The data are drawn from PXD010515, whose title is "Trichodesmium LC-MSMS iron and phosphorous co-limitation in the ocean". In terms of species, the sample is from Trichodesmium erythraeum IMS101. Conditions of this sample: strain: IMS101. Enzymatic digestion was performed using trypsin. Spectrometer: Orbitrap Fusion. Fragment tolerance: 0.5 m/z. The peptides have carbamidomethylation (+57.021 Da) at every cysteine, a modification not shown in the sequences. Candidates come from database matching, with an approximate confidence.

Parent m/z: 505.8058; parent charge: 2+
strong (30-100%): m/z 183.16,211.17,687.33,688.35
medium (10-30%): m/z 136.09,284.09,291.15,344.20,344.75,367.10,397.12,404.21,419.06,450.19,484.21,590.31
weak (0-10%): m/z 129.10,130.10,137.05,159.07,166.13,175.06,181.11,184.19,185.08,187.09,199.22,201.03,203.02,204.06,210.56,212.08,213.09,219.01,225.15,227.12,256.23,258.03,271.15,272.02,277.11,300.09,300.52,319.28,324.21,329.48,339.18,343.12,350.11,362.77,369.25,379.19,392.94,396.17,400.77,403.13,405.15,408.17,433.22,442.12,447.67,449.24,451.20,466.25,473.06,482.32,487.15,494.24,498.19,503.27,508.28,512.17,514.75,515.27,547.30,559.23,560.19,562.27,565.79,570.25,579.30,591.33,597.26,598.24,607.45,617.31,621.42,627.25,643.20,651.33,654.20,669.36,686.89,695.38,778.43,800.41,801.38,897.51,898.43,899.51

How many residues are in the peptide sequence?
It has 9 residues.

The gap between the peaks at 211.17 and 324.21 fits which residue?
For a gap of 113.04, the match is leucine or isoleucine (L/I), with residue mass 113.08.

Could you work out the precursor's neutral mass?
Using (m/z − 1.00728) × 2, the mass is 1009.597 Da.

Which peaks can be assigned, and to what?
291.15 = y3 +SGK, 404.21 = y4 +I, 590.31 = y5 +W, 687.33 = y6 +P, 344.20 = y6^2, 800.41 = y7 +L, 897.51 = y8 +P, 211.17 = b2 +LP, 324.21 = b3 +L, 129.10 = y1-H2O, 187.09 = y2-NH3, 669.36 = y6-H2O, 183.16 = a2, 159.07 = Imm-W, 405.15 = y4 iso1, 591.33 = y5 iso1, 688.35 = y6 iso1, 801.38 = y7 iso1

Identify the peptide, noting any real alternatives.
* LPLPWISGK [99%]

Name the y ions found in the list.
y3, y4, y5, y6, y7 and y8.

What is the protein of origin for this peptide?
Filamentous haemagglutinin family outer membrane protein (Tery_3487, Q10YU7), residues 1482 to 1490.

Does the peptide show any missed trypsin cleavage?
None.

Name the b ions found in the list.
b2 and b3.